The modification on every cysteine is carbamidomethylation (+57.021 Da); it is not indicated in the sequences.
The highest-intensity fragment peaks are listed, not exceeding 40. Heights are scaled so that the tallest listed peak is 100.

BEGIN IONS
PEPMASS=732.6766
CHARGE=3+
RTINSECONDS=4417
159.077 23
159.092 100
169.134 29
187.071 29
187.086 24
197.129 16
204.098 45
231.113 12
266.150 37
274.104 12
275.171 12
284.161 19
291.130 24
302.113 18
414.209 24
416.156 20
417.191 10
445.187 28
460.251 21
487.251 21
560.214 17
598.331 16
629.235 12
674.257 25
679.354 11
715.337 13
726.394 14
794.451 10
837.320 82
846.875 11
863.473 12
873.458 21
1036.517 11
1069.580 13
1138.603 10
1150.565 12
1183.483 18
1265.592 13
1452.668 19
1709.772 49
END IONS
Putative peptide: (pyro)-QFWDNYFQALRQEPVSAN (99%)
Modified residues: cyclisation to pyroglutamate on the N-terminus | Chemical formula: C101H138N26O30 | Calculated mass: 2195.0072 Da | Precursor mass error: +0.3 ppm | Share of listed intensity explained: 75% | Backbone bonds with an ion: 9 of 17 | From protein: Phasin PhaP (phaP, P73545) | Residues: 72-89 | Taxon: Synechocystis sp. | Measured neutral mass: 2195.008 Da | Order not fixed by the main ion series: Q1-W3, F7-A9, L10-R11, Q12-E13, P14-V15, A17-N18
What each peak is: internal SA at 159.077, imm(W) at 159.092, internal PV-CO at 169.134, y2-NH3+ at 187.071, internal PV at 197.129, y2+ at 204.098, a2+ at 231.113, internal PVS-H2O at 266.150, y3-NH3+ at 274.104, internal PVS at 284.161, y3+ at 291.130, internal WD at 302.113, internal RQE at 414.209, internal WDN at 416.156, a3+ at 417.191, b3+ at 445.187, y5+ at 487.251, b4+ at 560.214, b5+ at 674.257, b6+ at 837.320, b13-NH3++ at 846.875, b9+ at 1183.483, b11+ at 1452.668, b13+ at 1709.772

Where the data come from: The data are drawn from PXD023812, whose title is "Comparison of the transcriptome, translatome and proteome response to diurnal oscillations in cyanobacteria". In terms of species, the sample is from Synechocystis sp. PCC 6803 substr. GT-I. Experimental condition: strain: PCC 6803 substrain GT-I; material: cells; medium: BG-11; setting: turbidostat photobioreactor, artificial day-night light regime, 7% CO2. The sample was digested using trypsin. The mass spectrometer used was Q Exactive HF, with HCD as the fragmentation method.